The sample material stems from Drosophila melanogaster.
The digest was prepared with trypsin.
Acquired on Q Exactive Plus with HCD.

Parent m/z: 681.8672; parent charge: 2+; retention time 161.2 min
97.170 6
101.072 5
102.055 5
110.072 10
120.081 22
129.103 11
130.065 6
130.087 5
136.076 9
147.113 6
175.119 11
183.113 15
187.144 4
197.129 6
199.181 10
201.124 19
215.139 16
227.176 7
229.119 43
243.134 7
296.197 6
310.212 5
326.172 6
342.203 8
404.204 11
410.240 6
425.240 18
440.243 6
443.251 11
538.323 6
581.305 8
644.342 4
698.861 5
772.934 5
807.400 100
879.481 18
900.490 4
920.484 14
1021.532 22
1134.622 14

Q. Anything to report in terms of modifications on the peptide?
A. The answer is no.

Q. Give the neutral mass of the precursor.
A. 1361.720 Da, where the mass equals 2 times (m/z − 1.00728).

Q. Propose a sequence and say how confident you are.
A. VELTLPEGFTTR (confidence 99%)

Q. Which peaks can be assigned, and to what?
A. 175.119 y1 | 581.305 y5 | 807.400 y7 | 404.204 y7^2 | 920.484 y8 | 1021.532 y9 | 1134.622 y10 | 229.119 b2 | 342.203 b3 | 443.251 b4 | 425.240 b4-H2O | 538.323 b5-H2O | 201.124 a2 | 187.144 internal-LT-CO | 197.129 internal-LT-H2O | 215.139 internal-LT | 243.134 internal-EL | 102.055 immonium E | 120.081 immonium F

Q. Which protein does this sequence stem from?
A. Coatomer subunit gamma (gammaCOP, Q8I0G5), residues 686 to 697; number of other genes with the same peptide: 1.

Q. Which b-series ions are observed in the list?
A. b2, b3 and b4.

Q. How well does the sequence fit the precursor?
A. +0.6 ppm, based on a calculated m/z of 681.8668.